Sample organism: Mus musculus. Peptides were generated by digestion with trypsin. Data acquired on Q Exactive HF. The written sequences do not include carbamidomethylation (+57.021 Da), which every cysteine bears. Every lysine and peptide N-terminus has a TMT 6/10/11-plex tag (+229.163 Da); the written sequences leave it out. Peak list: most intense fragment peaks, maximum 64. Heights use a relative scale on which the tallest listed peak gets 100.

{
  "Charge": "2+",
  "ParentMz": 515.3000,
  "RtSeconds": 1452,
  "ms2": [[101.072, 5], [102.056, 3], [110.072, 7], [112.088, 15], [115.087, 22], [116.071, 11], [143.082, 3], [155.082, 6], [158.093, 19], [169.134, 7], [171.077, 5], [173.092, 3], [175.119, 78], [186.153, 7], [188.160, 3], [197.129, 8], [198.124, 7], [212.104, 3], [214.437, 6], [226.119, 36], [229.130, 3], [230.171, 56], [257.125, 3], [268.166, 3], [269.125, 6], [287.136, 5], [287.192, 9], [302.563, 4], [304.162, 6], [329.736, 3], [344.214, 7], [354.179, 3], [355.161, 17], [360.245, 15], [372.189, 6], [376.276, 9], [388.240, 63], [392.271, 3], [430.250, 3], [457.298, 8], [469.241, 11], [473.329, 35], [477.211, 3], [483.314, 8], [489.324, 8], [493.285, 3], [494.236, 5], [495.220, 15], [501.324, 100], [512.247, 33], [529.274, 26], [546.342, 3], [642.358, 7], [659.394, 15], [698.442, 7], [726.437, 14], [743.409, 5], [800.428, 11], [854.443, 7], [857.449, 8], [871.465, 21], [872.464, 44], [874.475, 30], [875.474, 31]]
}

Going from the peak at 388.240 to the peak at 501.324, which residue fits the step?
A gap of 113.084 fits leucine or isoleucine (L/I), residue mass 113.084.

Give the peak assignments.
y(1) +R 175.119, y(2) +E 304.162, y(4) +PQ 529.274, y(5) +L 642.358, y(6) +T 743.409, b(1) +G 287.192, b(2) +T 388.240, b(3) +L 501.324, b(5) +PQ 726.437, y(1)-NH3 158.093, y(2)-NH3 287.136, y(4)-NH3 512.247, b(3)-H2O 483.314, a(2) 360.245, a(3) 473.329, a(5) 698.442, PQ-CO internal 198.124, PQ internal 226.119, PQE internal 355.161, Q immonium 101.072, E immonium 102.056, R-NH3 immonium 112.088, cleaved tag 230.171

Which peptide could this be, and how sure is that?
GTLPQER, firm

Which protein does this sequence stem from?
Hydroxyacid-oxoacid transhydrogenase, mitochondrial (Adhfe1, Q8R0N6), residues 434 to 440.

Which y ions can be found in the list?
y1, y2, y4, y5 and y6.

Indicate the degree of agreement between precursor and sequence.
The theoretical m/z is 515.2982, which gives an error of +3.6 ppm.

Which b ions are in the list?
b1, b2, b3 and b5.